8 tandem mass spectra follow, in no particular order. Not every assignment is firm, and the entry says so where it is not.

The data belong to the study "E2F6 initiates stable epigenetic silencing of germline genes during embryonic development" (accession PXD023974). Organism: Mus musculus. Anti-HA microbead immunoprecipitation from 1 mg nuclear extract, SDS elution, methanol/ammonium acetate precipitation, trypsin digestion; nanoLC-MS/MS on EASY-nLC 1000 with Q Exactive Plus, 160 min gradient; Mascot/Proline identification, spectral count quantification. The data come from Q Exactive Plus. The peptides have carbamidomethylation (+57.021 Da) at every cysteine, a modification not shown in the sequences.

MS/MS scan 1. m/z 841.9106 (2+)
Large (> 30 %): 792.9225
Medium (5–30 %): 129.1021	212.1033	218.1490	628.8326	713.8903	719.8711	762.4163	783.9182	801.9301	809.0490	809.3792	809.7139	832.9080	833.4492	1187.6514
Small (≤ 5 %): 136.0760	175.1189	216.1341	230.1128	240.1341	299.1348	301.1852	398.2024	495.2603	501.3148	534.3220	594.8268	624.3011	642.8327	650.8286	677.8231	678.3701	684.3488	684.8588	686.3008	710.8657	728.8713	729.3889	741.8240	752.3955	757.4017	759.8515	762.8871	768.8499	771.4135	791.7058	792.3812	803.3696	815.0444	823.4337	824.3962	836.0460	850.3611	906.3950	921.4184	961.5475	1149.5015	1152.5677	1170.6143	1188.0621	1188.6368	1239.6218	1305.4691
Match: ASAVS(+79.97)PEKAPMTSKAK 99%
Backbone bonds with an ion: 10 of 15
Fragment assignments: 129.1021 = y1-H2O, 212.1033 = b3-H2O, 216.1341 = int SK, 218.1490 = y2, 230.1128 = b3, 398.2024 = b5-H3PO4, 495.2603 = b6-H3PO4, 534.3220 = y5, 624.3011 = b7-H3PO4, 628.8326 = y12-H3PO4++, 677.8231 = y12++, 678.3701 = y13-H3PO4++, 684.3488 = b14-H3PO4++, 684.8588 = b14-H3PO4++ iso1, 713.8903 = y14-H3PO4++, 719.8711 = b15-H3PO4++, 752.3955 = b8-H3PO4, 757.4017 = y15-H3PO4++, 759.8515 = b15-H2O++, 762.4163 = y7, 762.8871 = y14++, 768.8499 = b15++, 792.9225 = precursor-H3PO4++, 823.4337 = b9-H3PO4, 832.9080 = precursor-H2O++, 833.4492 = y8, 850.3611 = b8, 921.4184 = b9, 961.5475 = y9, 1149.5015 = b11, 1152.5677 = b12-H3PO4, 1170.6143 = y11-NH3, 1187.6514 = y11, 1188.6368 = y11 iso1, 1239.6218 = b13-H3PO4

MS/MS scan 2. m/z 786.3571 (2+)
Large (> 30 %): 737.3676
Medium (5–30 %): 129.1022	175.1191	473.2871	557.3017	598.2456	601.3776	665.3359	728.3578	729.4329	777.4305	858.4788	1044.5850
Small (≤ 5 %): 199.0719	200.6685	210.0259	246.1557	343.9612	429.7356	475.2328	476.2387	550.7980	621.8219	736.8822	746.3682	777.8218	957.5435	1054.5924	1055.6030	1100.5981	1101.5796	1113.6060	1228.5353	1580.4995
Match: SGSES(+79.97)SVEQKNLAR 95%
Backbone bonds with an ion: 8 of 13
Fragment assignments: 175.1191 = y1, 246.1557 = y2, 429.7356 = y7++, 473.2871 = y4, 557.3017 = y10-H3PO4++, 598.2456 = b11-H2O++, 601.3776 = y5, 621.8219 = y11-H3PO4++, 665.3359 = y12-H3PO4++, 729.4329 = y6, 737.3676 = precursor-H3PO4++, 858.4788 = y7, 957.5435 = y8, 1044.5850 = y9, 1113.6060 = y10-H3PO4

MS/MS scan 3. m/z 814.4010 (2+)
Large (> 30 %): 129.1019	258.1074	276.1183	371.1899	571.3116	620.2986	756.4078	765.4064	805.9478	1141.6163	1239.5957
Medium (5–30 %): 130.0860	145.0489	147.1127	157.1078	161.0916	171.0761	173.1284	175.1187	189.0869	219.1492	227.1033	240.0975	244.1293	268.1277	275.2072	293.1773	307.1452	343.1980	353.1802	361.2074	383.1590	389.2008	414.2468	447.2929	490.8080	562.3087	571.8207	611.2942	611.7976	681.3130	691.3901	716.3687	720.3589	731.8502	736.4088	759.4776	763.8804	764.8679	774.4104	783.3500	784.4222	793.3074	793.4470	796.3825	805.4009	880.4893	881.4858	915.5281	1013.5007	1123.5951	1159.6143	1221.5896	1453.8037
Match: TSSLPESS(+79.97)PSKTAKK 60%; or TSSLPES(+79.97)SPSKTAKK 35%
The fragments leave the site open.
Fragment assignments, taking the likeliest candidate: 129.1019 = y1-H2O, 130.0860 = y1-NH3, 147.1127 = y1, 161.0916 = a2, 171.0761 = b2-H2O, 189.0869 = b2, 227.1033 = int PE, 258.1074 = b3-H2O, 275.2072 = y2, 276.1183 = b3, 361.2074 = a4, 371.1899 = b4-H2O, 389.2008 = b4, 447.2929 = y4, 571.3116 = y11-H3PO4++, 571.8207 = y11-H3PO4++ iso1, 611.2942 = y11-H2O++, 611.7976 = y11-H2O++ iso1, 620.2986 = y11++, 720.3589 = y13++, 759.4776 = y7, 763.8804 = y14++, 765.4064 = precursor-H3PO4++, 805.4009 = precursor-H2O++, 915.5281 = y9-H3PO4, 1013.5007 = y9, 1141.6163 = y11-H3PO4, 1221.5896 = y11-H2O, 1239.5957 = y11

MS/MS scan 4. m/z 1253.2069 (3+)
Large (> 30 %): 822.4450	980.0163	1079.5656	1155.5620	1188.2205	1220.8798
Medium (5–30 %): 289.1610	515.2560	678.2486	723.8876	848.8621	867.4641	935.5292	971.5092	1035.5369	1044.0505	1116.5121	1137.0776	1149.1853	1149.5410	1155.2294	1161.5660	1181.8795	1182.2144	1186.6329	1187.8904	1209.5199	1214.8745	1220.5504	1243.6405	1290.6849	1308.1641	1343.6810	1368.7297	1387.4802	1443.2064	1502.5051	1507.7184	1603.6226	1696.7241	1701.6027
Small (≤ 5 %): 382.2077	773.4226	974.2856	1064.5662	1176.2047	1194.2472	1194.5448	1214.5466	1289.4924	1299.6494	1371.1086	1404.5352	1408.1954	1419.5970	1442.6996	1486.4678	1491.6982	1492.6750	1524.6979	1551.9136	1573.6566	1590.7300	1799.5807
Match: KS(+79.97)PSS(+79.97)ES(+79.97)EAENVDAQPQSTVRPEEIPPIPENR 60%; or KSPS(+79.97)S(+79.97)ES(+79.97)EAENVDAQPQSTVRPEEIPPIPENR 25%; or KS(+79.97)PS(+79.97)SES(+79.97)EAENVDAQPQSTVRPEEIPPIPENR 15%
The fragments leave the site open.
Fragment assignments, taking the likeliest candidate: 289.1610 = y2, 382.2077 = b4-H3PO4, 515.2560 = y4, 678.2486 = b6-H3PO4, 723.8876 = y12++, 773.4226 = y13++, 822.4450 = y7, 867.4641 = y15++, 935.5292 = y8, 971.5092 = y17-NH3++, 974.2856 = b8-H3PO4, 980.0163 = y17++, 1035.5369 = y18-NH3++, 1044.0505 = y18++, 1064.5662 = y9, 1079.5656 = y19++, 1137.0776 = y20++, 1220.5504 = precursor-H3PO4+++, 1220.8798 = precursor-H3PO4+++ iso1, 1243.6405 = y22++, 1290.6849 = y11, 1299.6494 = y23-NH3++, 1308.1641 = y23++, 1343.6810 = y24++, 1387.4802 = b12-H3PO4, 1408.1954 = y25++, 1419.5970 = b25-H3PO4++, 1442.6996 = y26-H3PO4++, 1443.2064 = y26-H3PO4++ iso1, 1491.6982 = y26++, 1502.5051 = b13-H3PO4, 1590.7300 = y28-H3PO4++, 1701.6027 = b15-H3PO4, 1799.5807 = b15

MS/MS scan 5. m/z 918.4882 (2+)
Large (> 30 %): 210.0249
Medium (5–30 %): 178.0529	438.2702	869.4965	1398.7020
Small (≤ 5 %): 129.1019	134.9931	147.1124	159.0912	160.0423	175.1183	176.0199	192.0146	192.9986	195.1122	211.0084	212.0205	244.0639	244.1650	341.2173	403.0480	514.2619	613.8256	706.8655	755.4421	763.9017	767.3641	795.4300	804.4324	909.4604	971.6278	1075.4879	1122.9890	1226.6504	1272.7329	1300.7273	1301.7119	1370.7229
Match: LDERPSS(+79.97)PIPLLPPPK 80%; or LDERPS(+79.97)SPIPLLPPPK 20%
The fragments leave the site open.
Fragment assignments, taking the likeliest candidate: 129.1019 = y1-H2O, 147.1124 = y1, 244.1650 = y2, 341.2173 = y3, 438.2702 = y4, 514.2619 = b4, 755.4421 = y14-H3PO4++, 767.3641 = b7-H3PO4, 795.4300 = y14-H2O++, 804.4324 = y14++, 869.4965 = precursor-H3PO4++, 971.6278 = y9, 1075.4879 = b9, 1300.7273 = b12-H3PO4, 1301.7119 = b12-H3PO4 iso1, 1370.7229 = a12, 1398.7020 = b12

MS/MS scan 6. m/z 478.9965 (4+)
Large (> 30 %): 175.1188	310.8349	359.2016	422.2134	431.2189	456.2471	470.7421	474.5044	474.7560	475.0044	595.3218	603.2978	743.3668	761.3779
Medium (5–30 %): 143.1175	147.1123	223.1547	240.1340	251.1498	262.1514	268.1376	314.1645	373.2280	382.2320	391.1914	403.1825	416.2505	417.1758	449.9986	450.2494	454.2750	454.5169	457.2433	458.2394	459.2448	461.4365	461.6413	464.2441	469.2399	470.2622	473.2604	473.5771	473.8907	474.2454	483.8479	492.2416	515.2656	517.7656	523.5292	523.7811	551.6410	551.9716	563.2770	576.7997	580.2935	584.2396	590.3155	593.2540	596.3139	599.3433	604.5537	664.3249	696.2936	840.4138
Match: KRKPS(+79.97)PSPPPPTATESR 60%; or KRKPSPS(+79.97)PPPPTATESR 35%
The fragments leave the site open.
Fragment assignments, taking the likeliest candidate: 175.1188 = y1, 262.1514 = y2, 382.2320 = b7-H3PO4++, 391.1914 = y3, 403.1825 = int TATE, 422.2134 = b7-H2O++, 431.2189 = b7++, 464.2441 = int PPPTA, 469.2399 = y9-H2O++, 470.7421 = b8-H2O++, 492.2416 = y4, 517.7656 = y10-H2O++, 563.2770 = y5, 576.7997 = b10++, 580.2935 = b16+++, 664.3249 = y6, 743.3668 = y7-H2O, 761.3779 = y7, 840.4138 = y8-H2O

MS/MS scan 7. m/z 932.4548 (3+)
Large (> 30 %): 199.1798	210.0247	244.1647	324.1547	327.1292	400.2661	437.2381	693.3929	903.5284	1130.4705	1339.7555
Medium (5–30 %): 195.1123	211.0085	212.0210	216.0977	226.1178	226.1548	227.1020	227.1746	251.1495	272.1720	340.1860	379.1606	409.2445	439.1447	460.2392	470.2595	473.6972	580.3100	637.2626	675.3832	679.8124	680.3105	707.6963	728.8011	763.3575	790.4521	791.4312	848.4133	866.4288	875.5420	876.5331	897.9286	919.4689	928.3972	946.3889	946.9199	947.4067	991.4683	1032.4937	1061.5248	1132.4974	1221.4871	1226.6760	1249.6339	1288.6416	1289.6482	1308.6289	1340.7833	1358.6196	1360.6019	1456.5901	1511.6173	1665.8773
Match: no reliable match

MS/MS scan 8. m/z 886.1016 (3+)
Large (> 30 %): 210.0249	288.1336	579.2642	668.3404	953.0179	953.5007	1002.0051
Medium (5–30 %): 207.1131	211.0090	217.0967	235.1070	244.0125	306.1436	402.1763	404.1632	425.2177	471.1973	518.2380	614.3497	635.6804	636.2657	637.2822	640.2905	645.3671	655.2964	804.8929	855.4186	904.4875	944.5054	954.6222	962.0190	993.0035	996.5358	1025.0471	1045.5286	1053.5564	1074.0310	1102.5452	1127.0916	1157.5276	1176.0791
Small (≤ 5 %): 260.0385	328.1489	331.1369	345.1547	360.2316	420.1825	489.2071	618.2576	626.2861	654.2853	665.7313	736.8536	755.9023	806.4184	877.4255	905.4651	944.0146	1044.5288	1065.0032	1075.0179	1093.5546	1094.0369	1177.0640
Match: unassigned